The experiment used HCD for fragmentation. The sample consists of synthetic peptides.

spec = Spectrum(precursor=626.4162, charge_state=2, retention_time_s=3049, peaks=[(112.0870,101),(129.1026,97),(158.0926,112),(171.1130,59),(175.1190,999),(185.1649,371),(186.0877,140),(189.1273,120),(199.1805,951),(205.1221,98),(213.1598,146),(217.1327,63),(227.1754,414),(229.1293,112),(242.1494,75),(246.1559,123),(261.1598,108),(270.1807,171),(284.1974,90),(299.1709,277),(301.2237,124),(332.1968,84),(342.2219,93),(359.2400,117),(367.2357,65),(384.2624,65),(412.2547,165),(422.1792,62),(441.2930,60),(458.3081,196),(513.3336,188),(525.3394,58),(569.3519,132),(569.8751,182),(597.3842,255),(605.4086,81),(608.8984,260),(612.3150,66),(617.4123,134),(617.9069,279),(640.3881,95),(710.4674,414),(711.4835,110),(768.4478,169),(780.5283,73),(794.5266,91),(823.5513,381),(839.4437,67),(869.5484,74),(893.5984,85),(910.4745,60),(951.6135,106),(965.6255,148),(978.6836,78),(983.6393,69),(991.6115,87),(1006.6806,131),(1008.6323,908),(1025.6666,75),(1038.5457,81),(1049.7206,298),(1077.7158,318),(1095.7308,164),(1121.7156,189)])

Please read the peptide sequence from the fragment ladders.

Precursor m/z 626.4162, charge 2+, neutral mass 1250.818 Da.

y fragments, read from the C-terminus, starting with one water and one proton (19.018):
y1 175.1190: +156.1012 = R
y2 246.1559: +71.0369 = A
y3 359.2400: +113.0841 = L/I
y4 458.3081: +99.0681 = V
y 1025.6666: +567.3585 = unidentified residues
Interval from the last y ion to the full peptide (MH+): 226.16 = a gap consistent with L/I + L/I

Reading from the N-terminal end, the b series starts at a proton (1.007):
b2 227.1754: +226.1681 = a gap consistent with L/I + L/I
b3 284.1974: +57.0220 = G
b4 412.2547: +128.0573 = Q
b5 525.3394: +113.0847 = L/I
b7 794.5266: +269.1872 = a gap that fits L/I + R (order open)
b8 893.5984: +99.0718 = V
b9 1006.6806: +113.0822 = L/I
b10 1077.7158: +71.0352 = A
Going from the last b ion to the whole peptide (MH+ minus water): 156.10 = R

That gives <226.1681>GQL<269.1872>VLAR; these steps do not settle the rest. Read L as L or I.

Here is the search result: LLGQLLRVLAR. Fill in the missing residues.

226.1681 Da is LL, whose residues add up to 226.168.
269.1872 Da is LR, whose residues add up to 269.185.
Total: 1250.819 Da calculated, 1250.818 Da from the precursor.

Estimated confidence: 0.99
What each peak is: 175.1190 = y(1) | 246.1559 = y(2) | 359.2400 = y(3) | 458.3081 = y(4) | 1025.6666 = y(9) | 513.3336 = y(9)++ | 569.8751 = y(10)++ | 227.1754 = b(2) | 284.1974 = b(3) | 412.2547 = b(4) | 525.3394 = b(5) | 794.5266 = b(7) | 893.5984 = b(8) | 1006.6806 = b(9) | 1077.7158 = b(10) | 158.0926 = y(1)-NH3 | 229.1293 = y(2)-NH3 | 597.3842 = y(5)-NH3 | 710.4674 = y(6)-NH3 | 823.5513 = y(7)-NH3 | 951.6135 = y(8)-NH3 | 1008.6323 = y(9)-NH3 | 1121.7156 = y(10)-NH3 | 199.1805 = a(2) | 384.2624 = a(4) | 978.6836 = a(9) | 1049.7206 = a(10) | 617.4123 = parent-H2O++ | 617.9069 = parent-NH3++ | 171.1130 = int LG | 185.1649 = int VL-CO | 186.0877 = int GQ | 213.1598 = int VL | 242.1494 = int QL | 299.1709 = int LGQ | 112.0870 = immonium R-NH3